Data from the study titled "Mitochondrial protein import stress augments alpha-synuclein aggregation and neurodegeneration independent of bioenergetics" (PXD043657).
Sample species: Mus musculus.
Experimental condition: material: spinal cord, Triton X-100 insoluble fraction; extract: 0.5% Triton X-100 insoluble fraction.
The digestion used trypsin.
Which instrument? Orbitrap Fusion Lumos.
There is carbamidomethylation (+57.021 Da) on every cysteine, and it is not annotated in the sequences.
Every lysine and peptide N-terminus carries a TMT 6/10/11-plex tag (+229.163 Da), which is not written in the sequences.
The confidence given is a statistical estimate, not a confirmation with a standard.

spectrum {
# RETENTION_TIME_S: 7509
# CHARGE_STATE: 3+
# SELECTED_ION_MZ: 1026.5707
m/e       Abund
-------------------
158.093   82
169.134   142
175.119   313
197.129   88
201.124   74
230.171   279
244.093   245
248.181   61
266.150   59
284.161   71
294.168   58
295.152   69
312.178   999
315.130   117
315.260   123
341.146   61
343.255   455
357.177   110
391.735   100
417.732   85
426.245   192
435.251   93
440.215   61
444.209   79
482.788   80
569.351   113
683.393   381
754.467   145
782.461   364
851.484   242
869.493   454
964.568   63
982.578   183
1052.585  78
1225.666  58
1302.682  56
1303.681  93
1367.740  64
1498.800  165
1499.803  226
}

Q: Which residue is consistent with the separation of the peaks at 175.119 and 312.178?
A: The step is 137.059; histidine (H) has residue mass 137.059 and matches it.

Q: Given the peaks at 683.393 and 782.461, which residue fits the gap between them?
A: Peak-to-peak difference 99.068; matches valine (V), residue mass 99.068.

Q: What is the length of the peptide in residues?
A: The peptide has 27 residues.

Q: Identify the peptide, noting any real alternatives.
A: IPENVSLQDAAVLPVSYGTAILAVDHR
Estimated probability: 0.99

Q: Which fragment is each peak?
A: 175.119 y1 | 312.178 y2 | 1052.585 y10 | 1302.682 y12 | 1498.800 y14 | 343.255 b1 | 569.351 b3 | 683.393 b4 | 782.461 b5 | 869.493 b6 | 982.578 b7 | 1225.666 b9 | 1367.740 b11 | 158.093 y1-NH3 | 294.168 y2-H2O | 295.152 y2-NH3 | 851.484 b6-H2O | 964.568 b7-H2O | 315.260 a1 | 754.467 a5 | 169.134 int PV-CO | 197.129 int PV | 201.124 int SL | 244.093 int EN | 266.150 int PVS-H2O | 284.161 int PVS | 315.130 int QDA | 341.146 int PEN | 357.177 int LQD | 440.215 int PENV | 444.209 int SLQD | 230.171 intact tag | 1499.803 y14 isotope

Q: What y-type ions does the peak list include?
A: y1, y2, y10, y12 and y14.